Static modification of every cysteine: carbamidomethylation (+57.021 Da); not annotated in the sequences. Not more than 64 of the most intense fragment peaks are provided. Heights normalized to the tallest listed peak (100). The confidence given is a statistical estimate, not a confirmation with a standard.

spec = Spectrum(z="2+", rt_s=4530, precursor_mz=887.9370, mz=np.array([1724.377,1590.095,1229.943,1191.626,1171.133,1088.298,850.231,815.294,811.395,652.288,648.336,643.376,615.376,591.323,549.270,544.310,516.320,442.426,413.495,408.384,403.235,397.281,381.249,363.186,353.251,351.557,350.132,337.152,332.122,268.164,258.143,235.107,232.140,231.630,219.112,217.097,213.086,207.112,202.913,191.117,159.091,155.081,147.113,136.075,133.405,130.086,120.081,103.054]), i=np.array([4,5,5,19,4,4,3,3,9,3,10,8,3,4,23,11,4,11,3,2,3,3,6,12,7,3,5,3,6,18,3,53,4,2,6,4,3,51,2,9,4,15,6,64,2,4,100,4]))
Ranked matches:
* YAFSDPGLLYVWSEK (secure)
Modified residues: none | Monoisotopic mass: 1773.8614 Da | Precursor mass error: -1.1 ppm | Backbone bonds with an ion: 7 of 14 | Neutral mass: 1773.859 Da | Residues the ladder does not order: Y1-A2, F3-D5, P6-L9, S13-E14
Fragment annotation: F immonium (120.081), y1-17 (130.086), Y immonium (136.075), y1 (147.113), int PG (155.081), W immonium (159.091), int AF-28 (191.117), a2 (207.112), int DP (213.086), b2-18 (217.097), int AF (219.112), b2 (235.107), y2-18 (258.143), int PGL (268.164), int FSD-18 (332.122), int FSD (350.132), y3 (363.186), int PGLL (381.249), int PGLLY (544.310), y4 (549.270), int PGLLYV (643.376), y5 (648.336), y6 (811.395), y10 (1191.626)

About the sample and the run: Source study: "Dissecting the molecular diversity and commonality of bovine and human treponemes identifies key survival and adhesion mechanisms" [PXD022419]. Sample conditions: material: cell pellet. For digestion, trypsin was used. These spectra were measured on Q Exactive.